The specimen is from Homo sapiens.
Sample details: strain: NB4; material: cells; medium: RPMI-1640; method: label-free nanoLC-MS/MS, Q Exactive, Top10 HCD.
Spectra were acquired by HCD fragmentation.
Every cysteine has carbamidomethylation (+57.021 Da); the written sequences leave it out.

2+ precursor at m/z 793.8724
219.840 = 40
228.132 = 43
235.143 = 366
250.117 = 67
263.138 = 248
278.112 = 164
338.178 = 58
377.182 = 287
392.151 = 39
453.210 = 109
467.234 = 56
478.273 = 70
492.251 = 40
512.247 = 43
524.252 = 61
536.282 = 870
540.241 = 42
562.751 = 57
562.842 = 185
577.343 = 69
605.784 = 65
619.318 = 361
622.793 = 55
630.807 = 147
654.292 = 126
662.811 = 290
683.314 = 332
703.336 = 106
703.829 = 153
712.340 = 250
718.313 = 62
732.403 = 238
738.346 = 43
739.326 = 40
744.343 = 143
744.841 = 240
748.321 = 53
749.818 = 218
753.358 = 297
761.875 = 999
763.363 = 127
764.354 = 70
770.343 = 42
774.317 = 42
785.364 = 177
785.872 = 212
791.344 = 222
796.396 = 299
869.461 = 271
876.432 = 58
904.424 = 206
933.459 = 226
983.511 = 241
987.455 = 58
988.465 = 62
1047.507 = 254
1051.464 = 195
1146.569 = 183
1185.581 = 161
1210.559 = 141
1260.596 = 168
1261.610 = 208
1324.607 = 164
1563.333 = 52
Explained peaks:
338.178 y2 +RY
536.282 y4 +PT
683.314 y5 +M[+15.9949]
796.396 y6 +L
933.459 y7 +H
467.234 y7^2+
1047.507 y8 +N
524.252 y8^2+
1210.559 y9 +Y
605.784 y9^2+
1324.607 y10 +N
662.811 y10^2+
744.343 y11^2+ +Y
263.138 b2 +VY
377.182 b3 +N
540.241 b4 +Y
654.292 b5 +N
791.344 b6 +H
904.424 b7 +L
1051.464 b8 +M[+15.9949]
703.336 b11^2+ +PTR
619.318 y5-CH4SO
732.403 y6-CH4SO
869.461 y7-CH4SO
1146.569 y9-CH4SO
630.807 y10-CH4SO^2+
712.340 y11-CH4SO^2+
774.317 b6-NH3
235.143 a2
512.247 a4
876.432 a7
761.875 prec-CH4SO^2+
785.364 prec-NH3^2+
250.117 YN-CO internal
278.112 YN internal
744.841 y11^2+ isotope
785.872 prec-NH3^2+ isotope
Suggested sequence: VYNYNHLM[+15.9949]PTRY
Confidence: 0.99
Modified residues: oxidation on M8
Calculated monoisotopic mass: 1585.7347 Da
Matched intensity: 75%
Bonds covered: 10 of 11
Protein's organism: Homo sapiens
Stretches of unproven order: P9-T10